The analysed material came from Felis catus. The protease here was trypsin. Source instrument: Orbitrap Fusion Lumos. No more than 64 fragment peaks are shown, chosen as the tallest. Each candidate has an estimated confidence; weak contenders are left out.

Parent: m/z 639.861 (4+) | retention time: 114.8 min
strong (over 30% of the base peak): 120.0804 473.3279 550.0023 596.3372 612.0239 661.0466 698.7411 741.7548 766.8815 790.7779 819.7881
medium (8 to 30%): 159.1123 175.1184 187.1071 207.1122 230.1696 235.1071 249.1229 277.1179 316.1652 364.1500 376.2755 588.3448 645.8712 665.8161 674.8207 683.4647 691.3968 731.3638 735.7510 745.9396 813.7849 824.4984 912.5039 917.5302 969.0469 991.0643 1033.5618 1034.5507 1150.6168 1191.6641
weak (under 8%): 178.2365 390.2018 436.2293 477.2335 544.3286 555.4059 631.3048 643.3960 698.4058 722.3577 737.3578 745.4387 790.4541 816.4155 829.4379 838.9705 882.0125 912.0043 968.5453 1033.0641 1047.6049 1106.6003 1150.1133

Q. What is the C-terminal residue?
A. Arginine, written R.

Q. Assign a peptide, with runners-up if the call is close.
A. VSFELFADK(tmt)VPK(tmt)TAENFR 0.99

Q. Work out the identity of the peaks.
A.
immonium F: 120.0804
a2: 159.1123
y1: 175.1184
b2: 187.1071
int. SF-28: 207.1122
intact tag: 230.1696
int. SF: 235.1071
int. FE-28: 249.1229
int. FE: 277.1179
b3-18: 316.1652
int. SFE: 364.1500
int. FEL: 390.2018
y3: 436.2293
int. SFEL: 477.2335
int. ADK(tmt): 544.3286
y10(3+): 550.0023
y11(3+): 588.3448
y8(2+): 596.3372
y12(3+): 612.0239
int. ADK(tmt)V: 643.3960
y9(2+): 645.8712
y13(3+): 661.0466
int. FADK(tmt): 691.3968
y14(3+): 698.7411
y6: 737.3578
y15(3+): 741.7548
y16(3+): 790.7779
y17(3+): 819.7881
y10(2+): 824.4984
y11(2+): 882.0125
y12(2+): 917.5302
y13(2+): 991.0643
y14(2+): 1047.6049
y8: 1191.6641